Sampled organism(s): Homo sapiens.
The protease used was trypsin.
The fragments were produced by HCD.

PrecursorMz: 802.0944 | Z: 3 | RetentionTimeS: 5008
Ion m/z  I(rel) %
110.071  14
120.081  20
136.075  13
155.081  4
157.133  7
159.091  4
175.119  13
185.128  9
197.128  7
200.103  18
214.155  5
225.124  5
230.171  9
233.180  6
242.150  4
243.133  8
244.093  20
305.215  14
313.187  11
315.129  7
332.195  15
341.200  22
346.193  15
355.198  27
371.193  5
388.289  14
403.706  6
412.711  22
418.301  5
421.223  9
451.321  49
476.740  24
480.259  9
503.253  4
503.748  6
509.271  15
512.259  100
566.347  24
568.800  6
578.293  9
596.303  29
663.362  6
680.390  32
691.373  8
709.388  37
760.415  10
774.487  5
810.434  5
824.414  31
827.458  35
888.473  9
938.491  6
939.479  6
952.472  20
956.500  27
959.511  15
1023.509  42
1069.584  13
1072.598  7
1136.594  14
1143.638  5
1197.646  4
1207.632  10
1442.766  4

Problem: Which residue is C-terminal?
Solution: K (lysine).

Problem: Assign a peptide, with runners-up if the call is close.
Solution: [+304.2071]-GM[+15.9949]SIDQALAQLEFNDK[+304.2071] 0.99

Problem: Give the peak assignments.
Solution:
ion	m/z
immonium F	120.081
internal AL-28	157.133
internal AL	185.128
internal QA	200.103
internal QL-28	214.155
internal LE-18	225.124
internal QL	242.150
internal LE	243.133
internal DQ	244.093
cleaved tag	305.215
internal QAL	313.187
internal DQA	315.129
internal QLE	371.193
y(1)	451.321
b(2)	509.271
y(2)	566.347
b(3)-18	578.293
b(3)	596.303
y(3)-17	663.362
y(3)	680.390
b(4)	709.388
b(5)-64	760.415
y(4)-17	810.434
b(5)	824.414
y(4)	827.458
b(6)-64	888.473
y(5)-18	938.491
y(5)-17	939.479
b(6)	952.472
y(5)	956.500
b(7)-64	959.511
b(7)	1023.509
y(6)	1069.584
b(8)-64	1072.598
b(8)	1136.594
b(9)-64	1143.638
y(7)	1197.646
b(9)	1207.632

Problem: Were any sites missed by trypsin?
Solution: Zero.

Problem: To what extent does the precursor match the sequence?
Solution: Compared with the calculated m/z (802.0940), the error amounts to +0.5 ppm.

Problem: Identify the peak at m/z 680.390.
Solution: It is y(3) at m/z 680.390: the last 3 residues (NDK), charge 1+.

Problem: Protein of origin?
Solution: Large ribosomal subunit protein uL22m (MRPL22, Q9NWU5), residues 90 to 105.